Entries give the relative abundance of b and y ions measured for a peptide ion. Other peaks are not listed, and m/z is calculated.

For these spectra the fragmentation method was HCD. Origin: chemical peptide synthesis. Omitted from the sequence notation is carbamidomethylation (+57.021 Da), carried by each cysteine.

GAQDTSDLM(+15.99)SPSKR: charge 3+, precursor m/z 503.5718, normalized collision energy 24
129.07 284 b2
257.12 111 b3
372.15 71 b4
417.73 150 y7 2+
475.24 108 y8 2+
518.76 350 y9 2+
569.28 463 y10 2+
574.33 74 y5
626.80 999 y11 2+
690.82 541 y12 2+

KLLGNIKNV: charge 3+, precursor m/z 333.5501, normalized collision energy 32
118.09 383 y1
232.13 170 y2
242.19 999 b2
294.18 92 y5 2+
355.27 384 b3
360.22 814 y3
412.29 369 b4
526.33 318 b5
639.42 369 b6
767.51 106 b7

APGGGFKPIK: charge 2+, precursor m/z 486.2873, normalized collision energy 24
147.11 63 y1
169.10 90 b2
226.12 21 b3
260.20 6 y2
283.14 14 b4
340.16 8 b5
356.69 2 b8 2+
357.25 59 y3
373.73 6 y7 2+
402.24 72 y8 2+
413.23 15 b9 2+
450.77 999 y9 2+
485.34 15 y4
487.23 18 b6
615.32 40 b7
632.41 9 y5
689.43 23 y6
712.38 2 b8
746.46 38 y7
803.48 277 y8
825.46 72 b9
900.53 21 y9

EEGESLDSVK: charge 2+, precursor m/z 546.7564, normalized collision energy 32
147.11 919 y1
246.18 114 y2
259.09 195 b2
333.21 330 y3
448.24 454 y4
561.32 404 y5
648.36 999 y6
777.40 87 y7
834.42 724 y8

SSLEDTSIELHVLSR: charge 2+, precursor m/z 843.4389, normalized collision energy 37
175.07 223 b2
175.12 690 y1
262.15 287 y2
288.16 268 b3
375.24 384 y3
474.30 498 y4
532.22 131 b5
611.36 700 y5
724.45 714 y6
853.49 999 y7
966.57 535 y8
1053.61 739 y9
1154.65 785 y10
1269.68 838 y11
1398.72 620 y12

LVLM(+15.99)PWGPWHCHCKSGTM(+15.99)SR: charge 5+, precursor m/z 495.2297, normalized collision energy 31
175.12 397 y1
213.16 947 b2
262.15 63 y2
326.24 281 b3
471.71 59 y8 2+
473.28 250 b4
540.24 254 y9 2+
553.90 451 y13 3+
572.91 999 y14 3+
620.26 240 y10 2+
654.29 477 y6
667.29 617 y16 3+
688.78 473 y11 2+
781.82 251 y12 2+
830.35 92 y13 2+
858.86 454 y14 2+
951.90 108 y15 2+

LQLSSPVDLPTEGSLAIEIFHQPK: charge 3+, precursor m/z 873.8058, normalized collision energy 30
147.11 28 y1
242.15 999 b2
244.17 103 y2
355.23 152 b3
372.22 52 y3
442.27 34 b4
506.28 29 y8 2+
509.28 65 y4
529.30 37 b5
656.35 145 y5
734.89 13 y13 2+
769.44 113 y6
833.94 363 y15 2+
840.45 38 b8
890.49 170 y16 2+
898.48 182 y7
948.00 75 y17 2+
953.53 32 b9
997.53 30 y18 2+
1011.56 132 y8
1046.06 347 y19 2+
1082.60 150 y9
1089.58 99 y20 2+
1133.09 64 y21 2+
1189.63 67 y22 2+
1195.68 55 y10
1282.72 38 y11
1339.74 121 y12
1424.73 57 b14
1468.78 16 y13
1569.83 31 y14
1666.88 270 y15

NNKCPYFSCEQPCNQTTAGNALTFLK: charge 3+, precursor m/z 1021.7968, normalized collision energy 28
147.11 111 y1
229.09 108 b2
260.20 147 y2
407.27 193 y3
508.31 191 y4
517.22 563 b4
777.33 159 b6
818.41 999 y15 2+
863.50 491 y8
924.40 288 b7
934.54 426 y9
1035.58 536 y10
1136.63 477 y11
1264.69 144 y12
1428.57 369 b11
1635.82 319 y15

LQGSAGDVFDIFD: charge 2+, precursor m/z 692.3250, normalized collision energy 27
134.04 34 y1
242.15 71 b2
281.11 999 y2
386.20 36 b4
457.24 23 b5
629.29 103 b7
728.36 247 b8
875.43 44 b9
990.45 784 b10
1103.54 289 b11